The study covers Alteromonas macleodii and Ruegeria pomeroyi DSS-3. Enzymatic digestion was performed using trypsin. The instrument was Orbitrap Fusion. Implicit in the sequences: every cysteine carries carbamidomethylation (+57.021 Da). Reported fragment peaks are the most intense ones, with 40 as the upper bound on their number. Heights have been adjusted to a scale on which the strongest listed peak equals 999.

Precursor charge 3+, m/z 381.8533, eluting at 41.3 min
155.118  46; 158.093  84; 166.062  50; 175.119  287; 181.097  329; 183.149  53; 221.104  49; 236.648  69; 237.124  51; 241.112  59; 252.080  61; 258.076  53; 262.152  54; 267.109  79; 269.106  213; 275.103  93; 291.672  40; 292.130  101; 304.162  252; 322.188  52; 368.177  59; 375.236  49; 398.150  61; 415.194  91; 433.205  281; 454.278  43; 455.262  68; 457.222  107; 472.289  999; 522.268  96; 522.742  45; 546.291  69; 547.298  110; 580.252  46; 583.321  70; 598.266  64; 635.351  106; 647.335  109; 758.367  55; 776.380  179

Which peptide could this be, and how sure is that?
VMHETLEER
Certainty: 0.99

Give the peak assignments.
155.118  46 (?); 158.093  84 (y1-NH3); 166.062  50 (?); 175.119  287 (y1); 181.097  329 (?); 183.149  53 (?); 221.104  49 (?); 236.648  69 (?); 237.124  51 (?); 241.112  59 (?); 252.080  61 (?); 258.076  53 (?); 262.152  54 (?); 267.109  79 (?); 269.106  213 (?); 275.103  93 (?); 291.672  40 (?); 292.130  101 (?); 304.162  252 (y2); 322.188  52 (?); 368.177  59 (b3); 375.236  49 (?); 398.150  61 (internal-MHE); 415.194  91 (y3-H2O); 433.205  281 (y3); 454.278  43 (?); 455.262  68 (?); 457.222  107 (y7^2); 472.289  999 (?); 522.268  96 (?); 522.742  45 (y8^2); 546.291  69 (y4); 547.298  110 (?); 580.252  46 (b5-H2O); 583.321  70 (?); 598.266  64 (b5); 635.351  106 (?); 647.335  109 (y5); 758.367  55 (y6-H2O); 776.380  179 (y6)

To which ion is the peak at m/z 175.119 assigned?
That's y1 at m/z 175.119, in other words the last residue (R), charge 1+.

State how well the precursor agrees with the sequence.
m/z calculated: 381.8536. Resulting error: -0.8 ppm.

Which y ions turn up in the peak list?
y1, y2, y3, y4, y5, y6, y7 and y8.